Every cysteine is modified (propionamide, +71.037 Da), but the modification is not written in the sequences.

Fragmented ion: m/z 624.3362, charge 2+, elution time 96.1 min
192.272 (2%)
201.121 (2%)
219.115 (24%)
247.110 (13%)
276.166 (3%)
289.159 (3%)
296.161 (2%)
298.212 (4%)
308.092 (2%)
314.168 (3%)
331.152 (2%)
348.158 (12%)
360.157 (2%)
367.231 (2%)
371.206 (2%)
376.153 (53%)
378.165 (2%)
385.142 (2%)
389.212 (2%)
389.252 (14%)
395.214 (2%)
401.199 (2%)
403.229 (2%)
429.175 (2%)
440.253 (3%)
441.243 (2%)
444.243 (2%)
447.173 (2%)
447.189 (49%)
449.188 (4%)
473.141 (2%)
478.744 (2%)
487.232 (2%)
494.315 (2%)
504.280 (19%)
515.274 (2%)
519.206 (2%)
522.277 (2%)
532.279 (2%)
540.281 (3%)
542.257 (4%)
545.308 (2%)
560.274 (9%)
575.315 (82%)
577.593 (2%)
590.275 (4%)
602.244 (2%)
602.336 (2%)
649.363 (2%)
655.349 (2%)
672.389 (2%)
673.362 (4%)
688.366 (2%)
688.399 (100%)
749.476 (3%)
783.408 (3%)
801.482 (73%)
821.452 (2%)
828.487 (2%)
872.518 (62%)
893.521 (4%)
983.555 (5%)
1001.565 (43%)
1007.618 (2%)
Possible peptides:
- (+26.02)-SFDALLADLTR [0.85]
Error: +1.7 ppm
Matched intensity: 73%
Taxon: Homo sapiens
Observed mass: 1246.658 Da
Order not fixed by the main ion series: S1-D3, T10-R11
Peak labels:
ion	m/z
y2	276.166
y3	389.252
y4	504.280
y5	575.315
y6	688.399
y7	801.482
y8	872.518
b3	376.153
b4	447.189
b5	560.274
b6	673.362
b4-18	429.175
b5-18	542.257
b6-18	655.349
a3	348.158
a5	532.279
int(ALL)	298.212

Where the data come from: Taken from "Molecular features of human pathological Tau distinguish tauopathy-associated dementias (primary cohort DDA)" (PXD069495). Sampled organism(s): Homo sapiens. Recorded for this sample: material: cerebral cortex; clinical group: chronic traumatic encephalopathy; extract: sarkosyl-insoluble fraction. Digestion enzyme: trypsin. Analysis was carried out on timsTOF Pro.